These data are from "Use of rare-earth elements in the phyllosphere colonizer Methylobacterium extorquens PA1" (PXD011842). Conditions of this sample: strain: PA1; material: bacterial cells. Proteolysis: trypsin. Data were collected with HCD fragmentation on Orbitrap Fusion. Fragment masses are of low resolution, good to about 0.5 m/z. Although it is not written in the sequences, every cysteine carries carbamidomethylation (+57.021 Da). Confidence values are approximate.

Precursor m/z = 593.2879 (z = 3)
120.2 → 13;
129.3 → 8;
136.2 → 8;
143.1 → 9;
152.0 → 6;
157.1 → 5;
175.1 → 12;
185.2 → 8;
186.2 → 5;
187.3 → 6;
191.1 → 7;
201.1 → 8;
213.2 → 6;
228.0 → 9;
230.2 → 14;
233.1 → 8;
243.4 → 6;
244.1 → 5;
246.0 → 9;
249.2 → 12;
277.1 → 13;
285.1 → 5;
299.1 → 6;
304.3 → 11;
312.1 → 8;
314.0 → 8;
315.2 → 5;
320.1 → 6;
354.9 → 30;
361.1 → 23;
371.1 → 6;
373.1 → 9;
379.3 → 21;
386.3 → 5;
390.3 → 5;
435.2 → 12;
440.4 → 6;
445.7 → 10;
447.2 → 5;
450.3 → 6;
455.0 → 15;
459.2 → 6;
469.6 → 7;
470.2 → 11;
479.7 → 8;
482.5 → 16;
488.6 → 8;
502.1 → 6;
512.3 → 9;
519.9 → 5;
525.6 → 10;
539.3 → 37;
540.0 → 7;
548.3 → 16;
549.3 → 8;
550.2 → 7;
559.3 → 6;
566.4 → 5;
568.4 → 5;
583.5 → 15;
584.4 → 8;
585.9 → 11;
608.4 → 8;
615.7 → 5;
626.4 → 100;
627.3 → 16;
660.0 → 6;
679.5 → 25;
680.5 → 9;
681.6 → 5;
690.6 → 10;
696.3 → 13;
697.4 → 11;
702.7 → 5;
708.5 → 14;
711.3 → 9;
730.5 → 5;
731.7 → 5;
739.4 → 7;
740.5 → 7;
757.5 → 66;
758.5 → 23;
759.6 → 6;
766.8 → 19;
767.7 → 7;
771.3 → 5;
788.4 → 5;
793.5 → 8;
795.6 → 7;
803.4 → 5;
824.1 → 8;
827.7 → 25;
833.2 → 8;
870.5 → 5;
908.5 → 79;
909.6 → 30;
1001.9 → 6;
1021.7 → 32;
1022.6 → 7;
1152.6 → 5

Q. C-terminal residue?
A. Arginine (R)

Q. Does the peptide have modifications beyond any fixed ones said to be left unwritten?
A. The answer is no.

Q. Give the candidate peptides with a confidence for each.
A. RYDLMNDLMSGGLHR [99%]

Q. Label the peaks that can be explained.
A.
626.4 → y6
908.5 → b7
757.5 → y7
539.3 → y5
1021.7 → b8
909.6 → b7 isotope
679.5 → b5
758.5 → y7 isotope
379.3 → y7++
627.3 → y6 isotope
548.3 → b4
482.5 → y4
455.0 → b7++
435.2 → b3
175.1 → y1
680.5 → b5 isotope
793.5 → b6
129.3 → a1
608.4 → y6-H2O
136.2 → imm Y
1022.6 → b8 isotope
870.5 → y8
1152.6 → b9

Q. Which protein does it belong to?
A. Ubiquinone/menaquinone biosynthesis C-methyltransferase UbiE (ubiE, A0AAX3WED8), residues 41 to 55.

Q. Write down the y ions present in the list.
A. y1, y4, y5, y6, y7 and y8.

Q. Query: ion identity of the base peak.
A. m/z 626.4 is identified as y6, representing the last 6 residues (SGGLHR), charge 1+.

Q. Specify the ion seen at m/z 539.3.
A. It is y5 at m/z 539.3: the last 5 residues (GGLHR), charge 1+.